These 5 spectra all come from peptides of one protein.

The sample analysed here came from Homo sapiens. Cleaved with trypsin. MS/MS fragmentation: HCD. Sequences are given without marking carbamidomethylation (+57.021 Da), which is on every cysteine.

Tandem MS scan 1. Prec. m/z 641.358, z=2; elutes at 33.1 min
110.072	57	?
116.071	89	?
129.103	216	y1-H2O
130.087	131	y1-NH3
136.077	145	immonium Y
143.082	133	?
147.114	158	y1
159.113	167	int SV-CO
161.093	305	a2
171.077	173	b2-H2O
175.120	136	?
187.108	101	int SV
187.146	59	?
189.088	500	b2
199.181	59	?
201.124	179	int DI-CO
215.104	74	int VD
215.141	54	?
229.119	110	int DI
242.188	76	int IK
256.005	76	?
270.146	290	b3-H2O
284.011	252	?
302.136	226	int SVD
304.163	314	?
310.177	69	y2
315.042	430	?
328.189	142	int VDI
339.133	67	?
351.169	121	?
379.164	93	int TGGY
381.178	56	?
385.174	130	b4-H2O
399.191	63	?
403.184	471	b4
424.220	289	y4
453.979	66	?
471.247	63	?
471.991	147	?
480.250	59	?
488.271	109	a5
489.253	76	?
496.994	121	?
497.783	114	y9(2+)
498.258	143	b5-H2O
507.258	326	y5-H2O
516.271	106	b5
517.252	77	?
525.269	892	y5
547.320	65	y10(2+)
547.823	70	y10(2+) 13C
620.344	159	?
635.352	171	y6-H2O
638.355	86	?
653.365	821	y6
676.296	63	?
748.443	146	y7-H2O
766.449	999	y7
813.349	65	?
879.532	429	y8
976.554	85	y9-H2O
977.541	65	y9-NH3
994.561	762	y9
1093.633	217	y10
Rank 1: TSVDIIKTGGYK
Confidence: 99%

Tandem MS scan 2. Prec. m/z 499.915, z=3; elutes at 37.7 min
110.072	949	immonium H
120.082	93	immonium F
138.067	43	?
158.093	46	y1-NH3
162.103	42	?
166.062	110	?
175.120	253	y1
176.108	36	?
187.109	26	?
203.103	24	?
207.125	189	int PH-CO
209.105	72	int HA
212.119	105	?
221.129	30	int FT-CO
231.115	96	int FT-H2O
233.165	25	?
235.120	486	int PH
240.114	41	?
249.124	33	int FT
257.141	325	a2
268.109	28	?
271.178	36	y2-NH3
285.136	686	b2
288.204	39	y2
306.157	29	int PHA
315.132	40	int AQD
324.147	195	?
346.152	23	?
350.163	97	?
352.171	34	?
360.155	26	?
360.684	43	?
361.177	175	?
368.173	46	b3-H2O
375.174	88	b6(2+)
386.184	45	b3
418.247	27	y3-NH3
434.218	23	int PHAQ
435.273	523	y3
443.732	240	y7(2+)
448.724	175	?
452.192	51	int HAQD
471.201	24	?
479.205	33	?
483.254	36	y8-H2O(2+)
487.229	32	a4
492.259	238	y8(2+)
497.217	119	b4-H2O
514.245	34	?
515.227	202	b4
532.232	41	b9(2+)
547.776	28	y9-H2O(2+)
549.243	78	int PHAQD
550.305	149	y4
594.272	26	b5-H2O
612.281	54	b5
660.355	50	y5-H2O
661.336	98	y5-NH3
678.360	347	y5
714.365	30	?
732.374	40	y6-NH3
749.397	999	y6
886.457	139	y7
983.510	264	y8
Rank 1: HFTQ(+0.98)PHAQDFLR
Confidence: 99%

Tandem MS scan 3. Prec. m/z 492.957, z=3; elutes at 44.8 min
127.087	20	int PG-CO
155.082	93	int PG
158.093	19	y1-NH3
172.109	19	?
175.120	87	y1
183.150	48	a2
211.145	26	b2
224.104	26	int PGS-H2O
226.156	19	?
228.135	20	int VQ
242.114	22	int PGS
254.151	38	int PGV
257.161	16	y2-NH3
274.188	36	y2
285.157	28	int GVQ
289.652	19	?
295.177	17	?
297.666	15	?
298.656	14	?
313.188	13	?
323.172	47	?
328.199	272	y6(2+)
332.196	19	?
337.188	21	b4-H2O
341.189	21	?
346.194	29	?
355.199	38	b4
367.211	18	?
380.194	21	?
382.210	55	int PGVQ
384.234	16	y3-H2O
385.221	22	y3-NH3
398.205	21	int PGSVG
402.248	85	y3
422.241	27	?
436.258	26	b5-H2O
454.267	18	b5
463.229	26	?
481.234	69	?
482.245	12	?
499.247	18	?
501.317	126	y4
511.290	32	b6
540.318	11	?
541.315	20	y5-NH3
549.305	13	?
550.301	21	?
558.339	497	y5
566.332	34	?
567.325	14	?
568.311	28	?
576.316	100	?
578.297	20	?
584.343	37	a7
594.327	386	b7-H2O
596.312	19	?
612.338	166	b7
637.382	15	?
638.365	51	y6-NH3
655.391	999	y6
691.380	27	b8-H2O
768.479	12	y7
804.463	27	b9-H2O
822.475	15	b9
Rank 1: LPGSVGTPLPGVQVR
Confidence: 99%

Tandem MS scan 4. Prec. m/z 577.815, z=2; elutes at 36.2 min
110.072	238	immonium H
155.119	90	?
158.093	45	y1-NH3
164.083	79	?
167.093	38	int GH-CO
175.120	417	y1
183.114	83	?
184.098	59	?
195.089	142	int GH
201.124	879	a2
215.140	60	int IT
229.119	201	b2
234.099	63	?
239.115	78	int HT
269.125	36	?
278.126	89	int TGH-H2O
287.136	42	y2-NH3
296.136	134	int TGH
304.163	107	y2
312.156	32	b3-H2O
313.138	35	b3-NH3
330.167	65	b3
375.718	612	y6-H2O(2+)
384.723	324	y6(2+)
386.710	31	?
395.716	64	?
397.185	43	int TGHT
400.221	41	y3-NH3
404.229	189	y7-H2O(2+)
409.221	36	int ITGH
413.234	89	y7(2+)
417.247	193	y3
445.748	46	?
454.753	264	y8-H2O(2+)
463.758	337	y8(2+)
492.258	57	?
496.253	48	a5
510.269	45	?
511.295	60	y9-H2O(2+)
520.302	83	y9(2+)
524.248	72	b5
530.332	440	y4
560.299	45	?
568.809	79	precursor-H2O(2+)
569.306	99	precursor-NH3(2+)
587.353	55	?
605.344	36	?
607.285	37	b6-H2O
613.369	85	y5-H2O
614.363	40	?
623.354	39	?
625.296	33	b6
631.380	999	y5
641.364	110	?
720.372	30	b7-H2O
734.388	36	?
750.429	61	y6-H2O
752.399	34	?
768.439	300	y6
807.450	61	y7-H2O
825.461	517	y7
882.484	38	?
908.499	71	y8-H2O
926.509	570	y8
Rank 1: N(+0.98)ITGHTLLER
Confidence: 99%

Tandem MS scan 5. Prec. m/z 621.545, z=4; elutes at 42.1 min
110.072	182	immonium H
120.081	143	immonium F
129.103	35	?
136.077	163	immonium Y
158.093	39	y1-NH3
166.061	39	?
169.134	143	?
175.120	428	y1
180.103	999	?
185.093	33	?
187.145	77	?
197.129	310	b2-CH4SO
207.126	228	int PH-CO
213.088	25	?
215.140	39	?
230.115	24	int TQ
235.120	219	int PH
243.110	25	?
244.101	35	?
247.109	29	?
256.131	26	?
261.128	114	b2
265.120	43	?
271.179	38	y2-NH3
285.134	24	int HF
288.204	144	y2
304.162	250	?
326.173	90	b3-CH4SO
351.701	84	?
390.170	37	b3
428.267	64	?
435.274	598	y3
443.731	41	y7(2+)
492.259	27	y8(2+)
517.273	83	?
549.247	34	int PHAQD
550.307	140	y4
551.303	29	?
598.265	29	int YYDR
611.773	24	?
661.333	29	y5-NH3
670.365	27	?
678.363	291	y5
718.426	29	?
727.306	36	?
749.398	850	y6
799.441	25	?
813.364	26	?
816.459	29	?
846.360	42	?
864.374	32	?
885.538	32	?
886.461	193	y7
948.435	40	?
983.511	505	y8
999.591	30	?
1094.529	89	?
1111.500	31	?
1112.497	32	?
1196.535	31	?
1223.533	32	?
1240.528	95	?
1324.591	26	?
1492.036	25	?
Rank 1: LM(+15.99)EYYDRHFTQPHAQDFLR
Confidence: 99%

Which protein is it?
Malonate--CoA ligase ACSF3, mitochondrial (ACSF3, Q4G176).

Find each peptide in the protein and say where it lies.
LMEYYDRHFTQPHAQDFLR (300-318), HFTQPHAQDFLR (307-318), NITGHTLLER (345-354), LPGSVGTPLPGVQVR (374-388), TSVDIIKTGGYK (472-483).

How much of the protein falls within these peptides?
They cover 10% of the protein, 56 of its 576 residues.